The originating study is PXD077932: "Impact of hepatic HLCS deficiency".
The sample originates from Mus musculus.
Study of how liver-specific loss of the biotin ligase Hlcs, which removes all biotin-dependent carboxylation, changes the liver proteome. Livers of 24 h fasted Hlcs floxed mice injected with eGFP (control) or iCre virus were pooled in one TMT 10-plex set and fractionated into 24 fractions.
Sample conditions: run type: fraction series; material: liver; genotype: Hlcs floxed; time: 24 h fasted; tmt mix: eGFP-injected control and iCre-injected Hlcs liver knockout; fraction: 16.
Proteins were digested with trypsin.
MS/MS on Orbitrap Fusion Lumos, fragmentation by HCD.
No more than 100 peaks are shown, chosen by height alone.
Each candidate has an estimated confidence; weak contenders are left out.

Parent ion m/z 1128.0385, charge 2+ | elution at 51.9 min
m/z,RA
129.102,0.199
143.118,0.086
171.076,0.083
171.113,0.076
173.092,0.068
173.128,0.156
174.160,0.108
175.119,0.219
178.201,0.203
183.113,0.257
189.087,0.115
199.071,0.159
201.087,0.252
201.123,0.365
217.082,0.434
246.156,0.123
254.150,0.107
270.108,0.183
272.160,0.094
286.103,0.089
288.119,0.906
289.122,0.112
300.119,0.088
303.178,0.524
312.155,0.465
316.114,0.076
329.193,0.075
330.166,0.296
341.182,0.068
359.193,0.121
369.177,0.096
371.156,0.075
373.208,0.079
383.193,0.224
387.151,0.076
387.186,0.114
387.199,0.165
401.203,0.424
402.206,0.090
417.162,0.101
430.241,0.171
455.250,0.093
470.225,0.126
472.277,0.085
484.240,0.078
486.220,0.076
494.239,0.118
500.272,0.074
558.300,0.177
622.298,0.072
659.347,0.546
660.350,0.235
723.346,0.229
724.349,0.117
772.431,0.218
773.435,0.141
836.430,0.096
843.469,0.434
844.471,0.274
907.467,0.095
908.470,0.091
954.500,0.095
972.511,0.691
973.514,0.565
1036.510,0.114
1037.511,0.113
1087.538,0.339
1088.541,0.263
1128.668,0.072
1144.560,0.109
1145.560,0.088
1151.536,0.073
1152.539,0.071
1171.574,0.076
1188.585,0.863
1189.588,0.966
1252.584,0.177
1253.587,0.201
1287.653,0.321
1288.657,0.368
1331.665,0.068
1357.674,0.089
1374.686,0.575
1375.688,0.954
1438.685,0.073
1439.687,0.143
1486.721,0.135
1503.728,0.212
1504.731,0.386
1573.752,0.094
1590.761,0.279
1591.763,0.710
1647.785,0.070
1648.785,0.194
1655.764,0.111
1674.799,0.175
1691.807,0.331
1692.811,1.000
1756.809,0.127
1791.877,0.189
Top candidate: LSEAVTSESVTDEAITQTM(ox)AR
Certainty: very high
Could also be: -
PTMs: oxidation on M19
Intensity explained: 60%
Species: Mus musculus
Fragment ions: 1189.588 [y11-CH4SO iso1], 1375.688 [y13-CH4SO iso1], 1188.585 [y11-CH4SO], 972.511 [y9-CH4SO], 1374.686 [y13-CH4SO], 973.514 [y9-CH4SO iso1], 659.347 [y6-CH4SO], 312.155 [b3-H2O], 843.469 [y8-CH4SO], 401.203 [b4], 1288.657 [y12-CH4SO iso1], 201.123 [b2], 1087.538 [y10-CH4SO], 1691.807 [y16-CH4SO], 1287.653 [y12-CH4SO], 330.166 [b3], 1590.761 [y15-CH4SO], 844.471 [y8-CH4SO iso1], 1088.541 [y10-CH4SO iso1], 183.113 [b2-H2O], 660.350 [y6-CH4SO iso1], 723.346 [y6], 383.193 [b4-H2O], 175.119 [y1], 772.431 [y7-CH4SO], 1503.728 [y14-CH4SO], 1253.587 [y11 iso1], 1252.584 [y11], 558.300 [y5-CH4SO], 430.241 [y4-CH4SO], 173.128 [a2], 773.435 [y7-CH4SO iso1], 246.156 [y2], 494.239 [y4], 724.349 [y6 iso1], 1036.510 [y9], 1037.511 [y9 iso1], 836.430 [y7], 907.467 [y8], 908.470 [y8 iso1], 402.206 [b4 iso1], 472.277 [a5], 373.208 [a4], 329.193 [y3-CH4SO], 500.272 [b5], 1438.685 [y13], 1151.536 [y10], 622.298 [y5], 1152.539 [y10 iso1]